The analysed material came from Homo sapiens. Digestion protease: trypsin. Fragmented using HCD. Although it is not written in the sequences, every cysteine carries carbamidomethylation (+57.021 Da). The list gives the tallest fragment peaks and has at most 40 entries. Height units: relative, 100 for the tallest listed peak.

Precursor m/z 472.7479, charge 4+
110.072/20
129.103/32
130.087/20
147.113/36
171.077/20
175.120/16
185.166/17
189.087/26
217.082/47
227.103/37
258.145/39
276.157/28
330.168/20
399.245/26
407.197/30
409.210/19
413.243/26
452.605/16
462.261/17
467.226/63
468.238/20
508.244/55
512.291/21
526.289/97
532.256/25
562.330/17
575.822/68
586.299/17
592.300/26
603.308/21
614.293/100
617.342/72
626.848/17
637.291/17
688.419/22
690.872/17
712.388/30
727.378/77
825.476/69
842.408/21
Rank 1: LASRFLHPEVTETMEK (confident, 99%)
Mods: none
Calculated mass: 1886.9560 Da
Mass error: +3.4 ppm
Matched intensity: 55%
Protein match: Ubiquitin-like protein 4A (UBL4A, P11441)
Residues the ladder does not order: A2-L6, P8-E9
Fragment matches: b9^2+ (526.289), b11-H2O^2+ (617.342), b7 (825.476), b10^2+ (575.822), y4 (508.244), y2-H2O (258.145), internal PE (227.103), y1 (147.113), y1-H2O (129.103), y3 (407.197), y2 (276.157), b7^2+ (413.243), y15^3+ (592.300), y9^2+ (532.256), b6 (688.419), internal EVT (330.168), immonium H (110.072), y1-NH3 (130.087), y5 (637.291), b12^2+ (690.872)